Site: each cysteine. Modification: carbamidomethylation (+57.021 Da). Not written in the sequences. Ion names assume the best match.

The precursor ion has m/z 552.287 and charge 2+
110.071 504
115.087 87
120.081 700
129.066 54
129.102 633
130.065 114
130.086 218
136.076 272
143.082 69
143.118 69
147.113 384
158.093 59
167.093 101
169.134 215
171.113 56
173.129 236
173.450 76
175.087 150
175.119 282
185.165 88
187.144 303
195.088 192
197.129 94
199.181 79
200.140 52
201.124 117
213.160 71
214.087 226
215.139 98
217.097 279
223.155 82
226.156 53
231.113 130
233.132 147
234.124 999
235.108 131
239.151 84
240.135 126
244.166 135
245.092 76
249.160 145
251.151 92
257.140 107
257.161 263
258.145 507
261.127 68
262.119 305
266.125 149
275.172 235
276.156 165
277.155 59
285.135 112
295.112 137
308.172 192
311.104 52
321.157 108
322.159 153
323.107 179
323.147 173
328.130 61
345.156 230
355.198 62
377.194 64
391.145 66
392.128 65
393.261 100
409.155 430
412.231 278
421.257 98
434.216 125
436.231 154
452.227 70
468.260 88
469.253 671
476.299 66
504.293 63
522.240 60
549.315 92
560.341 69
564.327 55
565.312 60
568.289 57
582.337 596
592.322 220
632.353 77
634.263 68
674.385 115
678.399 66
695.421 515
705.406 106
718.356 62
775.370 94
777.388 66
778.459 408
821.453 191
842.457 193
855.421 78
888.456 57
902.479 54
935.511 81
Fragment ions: y1 at 147.11; y2 at 275.17; y3 at 412.23; y4 at 469.25; y5 at 582.34; y6 at 695.42; y7 at 842.46; b2 at 262.12; b3 at 409.16; b4 at 522.24; y1-H2O at 129.10; y1-NH3 at 130.09; y2-H2O at 257.16; y2-NH3 at 258.15; y4-NH3 at 452.23; y5-NH3 at 565.31; y6-NH3 at 678.40; y7-CH4SO at 778.46; b2-NH3 at 245.09; b3-CH4SO at 345.16; b3-H2O at 391.15; b3-NH3 at 392.13; a2 at 234.12; internal IG-CO at 143.12; internal GH-CO at 167.09; internal IG at 171.11; internal GH at 195.09; internal M[Oxidation]I-CO at 233.13; internal M[Oxidation]I at 261.13; internal HQ at 266.13; internal FM[Oxidation] at 295.11; internal IGH at 308.17; internal GHQ at 323.15; internal IIGH at 421.26; internal IGHQ at 436.23; imm H at 110.07; imm F at 120.08
Hits:
- NFM[Oxidation]IIGHQK [99%]
PTMs: oxidation on M3; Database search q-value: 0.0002; Source protein: Acetyl-coenzyme A carboxylase carboxyl transferase subunit alpha (accA, Q8RG99); Measured neutral mass: 1102.559 Da; Residues the ladder does not order: N1-F2

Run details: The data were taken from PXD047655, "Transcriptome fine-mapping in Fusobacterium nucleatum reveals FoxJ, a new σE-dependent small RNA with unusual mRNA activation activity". This one is from Fusobacterium nucleatum subsp. nucleatum ATCC 23726. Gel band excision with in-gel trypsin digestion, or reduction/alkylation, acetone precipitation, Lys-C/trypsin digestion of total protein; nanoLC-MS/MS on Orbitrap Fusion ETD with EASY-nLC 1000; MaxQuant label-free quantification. Conditions of this sample: strain: ATCC 23726; material: cells; genome: NZ_CP028109.1. Enzymatic digestion was performed using trypsin. Fragmentation was carried out by HCD, with Orbitrap Fusion as the instrument.